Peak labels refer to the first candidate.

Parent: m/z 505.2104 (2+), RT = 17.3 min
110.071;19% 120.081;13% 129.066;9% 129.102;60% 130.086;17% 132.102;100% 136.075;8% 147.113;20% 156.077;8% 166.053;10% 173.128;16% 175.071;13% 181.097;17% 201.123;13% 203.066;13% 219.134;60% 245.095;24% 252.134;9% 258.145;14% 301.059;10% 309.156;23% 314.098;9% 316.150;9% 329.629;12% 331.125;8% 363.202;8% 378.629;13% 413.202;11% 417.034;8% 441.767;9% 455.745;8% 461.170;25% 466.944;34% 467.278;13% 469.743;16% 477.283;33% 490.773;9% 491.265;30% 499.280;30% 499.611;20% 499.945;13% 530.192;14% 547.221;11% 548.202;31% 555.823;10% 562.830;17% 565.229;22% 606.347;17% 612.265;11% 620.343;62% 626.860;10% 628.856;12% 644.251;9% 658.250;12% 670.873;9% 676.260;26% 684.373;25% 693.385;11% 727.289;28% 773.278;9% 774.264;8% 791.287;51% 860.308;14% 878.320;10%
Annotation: 132.102 y1; 219.134 y2; 245.095 b2; 461.170 b4; 548.202 b5; 676.260 b6; 791.287 b7; 878.320 b8; 201.123 y2-H2O; 316.150 y3-H2O; 181.097 b2-CH4SO; 530.192 b5-H2O; 612.265 b6-CH4SO; 658.250 b6-H2O; 727.289 b7-CH4SO; 773.278 b7-H2O; 774.264 b7-NH3; 860.308 b8-H2O; 331.125 internal DSQ; 644.251 internal PTDSQD
Match: M[Oxidation]PTDSQDSL
Reliability: highly likely, 95%
Modifications: oxidation on M1
Precursor error: -0.7 ppm
Species: Homo sapiens

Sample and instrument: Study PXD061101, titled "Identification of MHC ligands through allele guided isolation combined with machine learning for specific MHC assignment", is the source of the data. Origin (species): Homo sapiens. W6/32 immunoprecipitation of MHC class I from CHAPS lysates, TFA elution, split onto C18 Sep-Pak with 5/20/35/50% ACN or sequential elution, C18 desalting; nanoLC (EASY-nLC 1200, C18-AQ, 44 min) on Orbitrap Exploris 480 / Q Exactive, DDA. Sample details: strain: LP-1; material: cell line MHC class I immunopeptides; extract: 50% acetonitrile C18 elution. No enzymatic digestion preceded the measurement of these peptides. Peptide fragmentation: HCD.